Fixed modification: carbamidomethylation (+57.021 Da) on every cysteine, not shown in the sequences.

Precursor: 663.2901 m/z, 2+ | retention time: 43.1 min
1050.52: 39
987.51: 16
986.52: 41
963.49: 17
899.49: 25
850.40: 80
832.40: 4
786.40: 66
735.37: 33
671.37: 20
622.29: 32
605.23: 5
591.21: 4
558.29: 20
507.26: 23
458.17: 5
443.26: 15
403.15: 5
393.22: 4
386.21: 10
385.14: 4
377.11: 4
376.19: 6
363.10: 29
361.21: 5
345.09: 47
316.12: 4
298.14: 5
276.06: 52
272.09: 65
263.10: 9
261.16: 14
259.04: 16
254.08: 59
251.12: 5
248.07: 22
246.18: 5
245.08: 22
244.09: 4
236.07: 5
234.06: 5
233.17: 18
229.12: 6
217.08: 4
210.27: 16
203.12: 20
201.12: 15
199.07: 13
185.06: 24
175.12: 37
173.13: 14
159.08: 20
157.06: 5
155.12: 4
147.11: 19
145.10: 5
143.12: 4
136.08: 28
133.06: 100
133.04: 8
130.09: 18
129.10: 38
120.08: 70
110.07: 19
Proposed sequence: DCSIDIDNM[+15.9949]VK
Posterior probability: 99%
Mods: oxidation on M9 | Monoisotopic mass: 1324.5639 Da | Precursor mass error: +1.3 ppm | Matched intensity: 50% | Bonds covered: 9 of 10 | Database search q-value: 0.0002 | Source protein: Aminotransferase (aspC, Q18CJ7) | Location: 282-292 | Species: Clostridioides difficile | Observed mass: 1324.566 Da
Peak annotations: y1-H2O 129.10, y1-NH3 130.09, imm C(cam) 133.04, y1 147.11, y2 246.18, a2 248.07, b2 276.06, b3-H2O 345.09, b3 363.10, y3-NH3 376.19, int. DNM[+15.9949] 377.11, y3 393.22, y4-CH4SO 443.26, b4-H2O 458.17, y4 507.26, y5-CH4SO 558.29, b5 591.21, y5 622.29, y6-CH4SO 671.37, y6 735.37, y7-CH4SO 786.40, y7 850.40, y8-CH4SO 899.49, y8 963.49, y9-CH4SO 986.52, y9 1050.52

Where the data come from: The sample comes from Clostridioides difficile 630. Sample conditions: strain: 630; material: spores; extract: total spore proteins, urea 8 M. Enzyme: trypsin. Instrument and fragmentation method: Q Exactive HF, HCD.